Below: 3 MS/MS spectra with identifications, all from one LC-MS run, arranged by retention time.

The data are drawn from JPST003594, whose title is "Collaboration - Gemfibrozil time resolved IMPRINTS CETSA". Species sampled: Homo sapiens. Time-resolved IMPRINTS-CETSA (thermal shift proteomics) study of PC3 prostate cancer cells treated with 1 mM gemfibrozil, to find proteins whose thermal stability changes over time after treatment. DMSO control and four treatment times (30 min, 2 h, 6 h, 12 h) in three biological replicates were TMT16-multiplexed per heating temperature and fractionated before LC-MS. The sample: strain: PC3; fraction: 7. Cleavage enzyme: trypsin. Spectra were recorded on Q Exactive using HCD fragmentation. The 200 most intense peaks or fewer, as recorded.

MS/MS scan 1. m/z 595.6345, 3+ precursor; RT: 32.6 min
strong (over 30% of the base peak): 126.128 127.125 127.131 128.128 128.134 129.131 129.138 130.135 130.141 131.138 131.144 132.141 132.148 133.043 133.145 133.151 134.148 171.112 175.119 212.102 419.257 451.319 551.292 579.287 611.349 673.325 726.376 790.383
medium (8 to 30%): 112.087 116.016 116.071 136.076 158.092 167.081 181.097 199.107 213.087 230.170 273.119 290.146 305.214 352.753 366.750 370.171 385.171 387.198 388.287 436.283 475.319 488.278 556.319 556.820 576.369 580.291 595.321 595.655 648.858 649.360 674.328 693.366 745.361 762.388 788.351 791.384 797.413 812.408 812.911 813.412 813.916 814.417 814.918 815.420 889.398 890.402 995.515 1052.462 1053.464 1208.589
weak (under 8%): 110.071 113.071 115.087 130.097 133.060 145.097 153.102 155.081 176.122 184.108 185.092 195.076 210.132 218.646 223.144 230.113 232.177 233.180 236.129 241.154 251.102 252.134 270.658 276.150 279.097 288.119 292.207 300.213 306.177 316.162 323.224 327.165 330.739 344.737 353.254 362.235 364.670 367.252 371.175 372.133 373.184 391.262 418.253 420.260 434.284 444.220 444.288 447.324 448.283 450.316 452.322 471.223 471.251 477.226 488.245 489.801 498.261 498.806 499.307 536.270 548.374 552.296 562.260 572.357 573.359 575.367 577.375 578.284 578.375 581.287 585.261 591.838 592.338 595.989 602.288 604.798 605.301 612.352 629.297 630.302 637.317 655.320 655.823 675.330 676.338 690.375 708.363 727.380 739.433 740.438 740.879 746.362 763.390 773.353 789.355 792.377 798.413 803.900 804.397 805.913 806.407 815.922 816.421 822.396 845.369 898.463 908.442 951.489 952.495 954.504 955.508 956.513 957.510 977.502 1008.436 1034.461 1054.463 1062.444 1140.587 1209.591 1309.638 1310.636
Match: (+304.21)-NC(+57.02)PNPTADC(+57.02)K(+304.21)
Estimated confidence: almost certain, 99%
Monoisotopic mass: 1783.8842 Da | Organism: Homo sapiens | Peptide ends: one end was not made by the enzyme
Annotated peaks: tag reporter (128.128), b2+ (579.287), tag reporter (130.135), tag reporter (127.125), tag reporter (129.131), tag reporter (129.138), tag reporter (128.134), tag reporter (132.148), tag reporter (130.141), b1+ (419.257), tag reporter (127.131), tag reporter (131.138), tag reporter (132.141), tag reporter (131.144), tag reporter (126.128), b4+ (790.383), tag reporter (133.151), tag reporter (133.145), y1+ (451.319), tag reporter (134.148), a2+ (551.292), y2+ (611.349), y3+ (726.376), C(cam) immonium (133.043), y4+ (797.413), whole tag (305.214), b2+ M+1 (580.291), b4+ M+1 (791.384), a4+ (762.388), int. PTAD (385.171), y6+ (995.515), y5+ (898.463), y4+ M+1 (798.413), a1+ (391.262), b1+ M+1 (420.260), y2+ M+1 (612.352), y3+ M+1 (727.380), a2+ M+1 (552.296), b4-NH3+ (773.353), y1+ M+1 (452.322), y3-H2O+ (708.363), y2++ (306.177), a4+ M+1 (763.390), b2-NH3+ (562.260), y6++ (498.261), int. TAD (288.119), y6-H2O+ (977.502), int. C(+57.02)PN (372.133)

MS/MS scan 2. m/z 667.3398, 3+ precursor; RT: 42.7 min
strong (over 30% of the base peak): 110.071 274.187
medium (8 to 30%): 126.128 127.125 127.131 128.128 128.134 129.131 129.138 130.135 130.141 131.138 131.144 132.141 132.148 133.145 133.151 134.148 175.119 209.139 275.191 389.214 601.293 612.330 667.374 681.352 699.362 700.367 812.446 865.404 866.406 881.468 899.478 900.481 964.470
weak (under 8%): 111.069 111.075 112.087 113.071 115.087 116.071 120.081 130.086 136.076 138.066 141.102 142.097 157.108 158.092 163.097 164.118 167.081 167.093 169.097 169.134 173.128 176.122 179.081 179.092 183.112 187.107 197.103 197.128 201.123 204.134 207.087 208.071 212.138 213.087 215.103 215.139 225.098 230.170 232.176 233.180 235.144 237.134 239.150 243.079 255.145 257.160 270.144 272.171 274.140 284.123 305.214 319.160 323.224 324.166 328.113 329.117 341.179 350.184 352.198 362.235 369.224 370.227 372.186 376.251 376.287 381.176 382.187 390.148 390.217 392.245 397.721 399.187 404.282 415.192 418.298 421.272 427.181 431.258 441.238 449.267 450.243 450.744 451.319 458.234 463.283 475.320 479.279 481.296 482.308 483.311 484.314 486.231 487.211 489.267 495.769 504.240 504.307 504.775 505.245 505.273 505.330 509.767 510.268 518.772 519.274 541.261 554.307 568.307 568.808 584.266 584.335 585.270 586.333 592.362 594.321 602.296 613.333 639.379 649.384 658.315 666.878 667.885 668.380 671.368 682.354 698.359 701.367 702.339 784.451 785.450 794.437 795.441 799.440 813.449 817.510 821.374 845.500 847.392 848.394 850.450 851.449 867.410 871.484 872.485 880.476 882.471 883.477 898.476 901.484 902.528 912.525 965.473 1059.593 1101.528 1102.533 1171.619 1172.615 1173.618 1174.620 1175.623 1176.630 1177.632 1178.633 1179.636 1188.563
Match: (+304.21)-GSYSLSHVYTPN(+0.98)DVR
Estimated confidence: almost certain, 99%
Monoisotopic mass: 1998.9972 Da | Organism: Homo sapiens
Annotated peaks: H immonium (110.071), y2+ (274.187), b6+ (899.478), tag reporter (134.148), y1+ (175.119), tag reporter (129.131), tag reporter (131.144), b4+ (699.362), tag reporter (131.138), tag reporter (128.128), tag reporter (127.131), tag reporter (128.134), tag reporter (130.141), tag reporter (132.148), tag reporter (132.141), tag reporter (126.128), tag reporter (130.135), y3+ (389.214), tag reporter (133.145), tag reporter (129.138), tag reporter (127.125), tag reporter (133.151), b6-H2O+ (881.468), y7+ (865.404), b5+ (812.446), b3+ (612.330), b6+ M+1 (900.481), y5+ (601.293), b4-H2O+ (681.352), b4+ M+1 (700.367), y2+ M+1 (275.191), y8+ (964.470), y7+ M+1 (866.406), int. HV-CO (209.139), b2+ (449.267), y4+ (504.240), b6-H2O+ M+1 (882.471), int. PN(+0.98)D (328.113), int. SH (225.098), b7++ (518.772), b7-H2O++ (509.767), Y immonium (136.076), int. SH-CO (197.103), y2-NH3+ (257.160), y1-NH3+ (158.092), b1+ (362.235), whole tag (305.214), int. HV (237.134), b5+ M+1 (813.449), y8+ M+1 (965.473), a5+ (784.451), H immonium M+1 (111.075), y5-NH3+ (584.266), a6+ (871.484), b5-H2O+ (794.437), a3+ (584.335), y3+ M+1 (390.217), b4-H2O+ M+1 (682.354), a4+ (671.368), int. SHV (324.166), b7++ M+1 (519.274), b7-H2O++ M+1 (510.268), y5+ M+1 (602.296), int. PN(+0.98)DV (427.181), b8++ (568.307), b6+ M+2 (901.484), b3+ M+1 (613.333), y6+ (702.339), R-NH3 immonium (112.087), int. SH-H2O (207.087), y4-NH3+ (487.211), int. DV-CO (187.107), y4+ M+1 (505.245), y10+ (1188.563), y7-H2O+ (847.392), a6+ M+1 (872.485), int. PN(+0.98) (213.087), y1+ M+1 (176.122), int. SL-CO (173.128), y7+ M+2 (867.410), y9+ (1101.528), y3-NH3+ (372.186), y1-H2O+ (157.108), y9+ M+1 (1102.533), a2+ (421.272), b4+ M+2 (701.367), a5+ M+1 (785.450), int. PN(+0.98)D M+1 (329.117), y4-H2O+ (486.231), int. SL (201.123), y7-H2O+ M+1 (848.394), y5-NH3+ M+1 (585.270), b5-H2O+ M+1 (795.441), b3-H2O+ (594.321), b8++ M+1 (568.808), b2-H2O+ (431.258), int. SL-H2O (183.112), int. DV (215.103), b6-H2O+ M+2 (883.477)

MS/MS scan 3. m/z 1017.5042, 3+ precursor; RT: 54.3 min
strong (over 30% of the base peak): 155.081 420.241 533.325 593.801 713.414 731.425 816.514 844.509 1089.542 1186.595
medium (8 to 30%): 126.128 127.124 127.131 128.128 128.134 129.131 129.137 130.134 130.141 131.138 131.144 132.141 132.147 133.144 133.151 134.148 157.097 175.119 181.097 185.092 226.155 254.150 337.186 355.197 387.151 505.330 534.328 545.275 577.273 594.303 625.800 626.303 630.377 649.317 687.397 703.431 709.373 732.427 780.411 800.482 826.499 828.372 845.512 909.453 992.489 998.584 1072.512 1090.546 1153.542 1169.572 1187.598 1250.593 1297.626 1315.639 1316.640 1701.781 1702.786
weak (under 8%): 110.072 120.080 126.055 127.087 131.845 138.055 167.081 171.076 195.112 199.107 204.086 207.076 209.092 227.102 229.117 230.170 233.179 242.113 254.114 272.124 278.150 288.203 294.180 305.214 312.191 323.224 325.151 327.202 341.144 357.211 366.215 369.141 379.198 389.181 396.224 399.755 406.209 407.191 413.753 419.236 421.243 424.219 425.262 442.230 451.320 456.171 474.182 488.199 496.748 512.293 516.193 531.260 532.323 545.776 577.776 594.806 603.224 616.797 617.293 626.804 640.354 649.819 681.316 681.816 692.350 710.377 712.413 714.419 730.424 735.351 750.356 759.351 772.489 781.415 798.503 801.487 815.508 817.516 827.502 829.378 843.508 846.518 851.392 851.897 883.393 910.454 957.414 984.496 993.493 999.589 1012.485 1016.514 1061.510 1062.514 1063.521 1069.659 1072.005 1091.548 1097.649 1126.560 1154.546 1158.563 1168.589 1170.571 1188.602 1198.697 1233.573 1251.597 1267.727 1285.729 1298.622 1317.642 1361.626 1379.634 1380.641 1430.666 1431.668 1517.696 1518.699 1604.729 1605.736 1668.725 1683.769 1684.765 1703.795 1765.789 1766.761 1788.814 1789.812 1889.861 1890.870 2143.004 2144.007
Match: (+304.21)-DLPTIPGVTSPSSDEPPM(+15.99)EAS(-18.01)QSHLR
Estimated confidence: highly likely, 85%
Monoisotopic mass: 3049.4987 Da | Organism: Homo sapiens
Annotated peaks: b5+ (844.509), b4+ (731.425), b2+ (533.325), y11-CH4SO+ (1186.595), b1+ (420.241), y11-CH4SO++ (593.801), b4-H2O+ (713.414), int. PG (155.081), a5+ (816.514), y10-CH4SO+ (1089.542), y11-CH4SO+ M+1 (1187.598), b5-H2O+ (826.499), tag reporter (134.148), y11++ (625.800), tag reporter (129.131), tag reporter (127.131), tag reporter (126.128), tag reporter (128.134), y16-CH4SO+ (1701.781), tag reporter (130.134), b5+ M+1 (845.512), tag reporter (128.128), tag reporter (132.147), tag reporter (133.144), int. PGV (254.150), tag reporter (132.141), tag reporter (131.138), tag reporter (130.141), tag reporter (131.144), tag reporter (127.124), y12-CH4SO+ (1315.639), tag reporter (129.137), y11+ (1250.593), y10-CH4SO++ (545.275), y11-CH4SO++ M+1 (594.303), y7+ (780.411), b4+ M+1 (732.427), tag reporter (133.151), int. PSSD (387.151), y11++ M+1 (626.303), y16-CH4SO+ M+1 (1702.786), y1+ (175.119), y6+ (709.373), a4+ (703.431), b2+ M+1 (534.328), y10-CH4SO+ M+1 (1090.546), b7+ (998.584), y8+ (909.453), int. PT-H2O (181.097), int. SP (185.092), y9-CH4SO+ (992.489), y10++ (577.273), y12-CH4SO+ M+1 (1316.640), int. PGVT (355.197), a2+ (505.330), b3+ (630.377), int. GV (157.097), y10+ (1153.542), y11+ M+1 (1251.597), b5-H2O+ M+1 (827.502), y13-CH4SO+ (1430.666), b4-H2O+ M+1 (714.419), int. PSSDE (516.193), y21-CH4SO+ (2143.004), y18-CH4SO+ (1889.861), y14-CH4SO+ (1517.696), a5+ M+1 (817.516), y17-CH4SO+ (1788.814), y10-CH4SO++ M+1 (545.776), H immonium (110.072), y16-CH4SO++ (851.392), int. PGVTS (442.230), y21-CH4SO+ M+1 (2144.007), whole tag (305.214), y11-CH4SO+ M+2 (1188.602), y5+ (640.354), b8+ (1097.649), y15-CH4SO+ (1604.729), int. SPS-H2O (254.114), int. SP-H2O (167.081), b1+ M+1 (421.243), int. PT (199.107), b7+ M+1 (999.589), y7+ M+1 (781.415), y12+ (1379.634), y16+ (1765.789), int. EP (227.102), int. PG-CO (127.087), y11++ M+2 (626.804), y16-CH4SO+ M+2 (1703.795), y17-CH4SO+ M+1 (1789.812), y6-NH3+ (692.350), y18-CH4SO+ M+1 (1890.870), int. SPS (272.124), y10+ M+1 (1154.546), y6+ M+1 (710.377), y2+ (288.203), y14-CH4SO+ M+1 (1518.699), int. EP-H2O (209.092), b5+ M+2 (846.518), y11-NH3+ (1233.573), y13-CH4SO+ M+1 (1431.668), y10++ M+1 (577.776), y16-CH4SO++ M+1 (851.897), y16++ (883.393), y8+ M+1 (910.454), y15-CH4SO+ M+1 (1605.736), b10-H2O+ (1267.727), y11-CH4SO++ M+2 (594.806), int. LPT-H2O (294.180), y11-H2O++ (616.797), y12-H2O+ (1361.626), b9+ (1198.697), y4+ (512.293), y10-CH4SO+ M+2 (1091.548), y11-H2O++ M+1 (617.293), y12-H2O++ (681.316), y12-H2O++ M+1 (681.816), b10+ (1285.729), y3+ (425.262), y9-CH4SO+ M+1 (993.493), a8+ (1069.659), y15+ (1668.725), y12+ M+1 (1380.641), y12-CH4SO+ M+2 (1317.642), int. PP (195.112), int. LPT (312.191)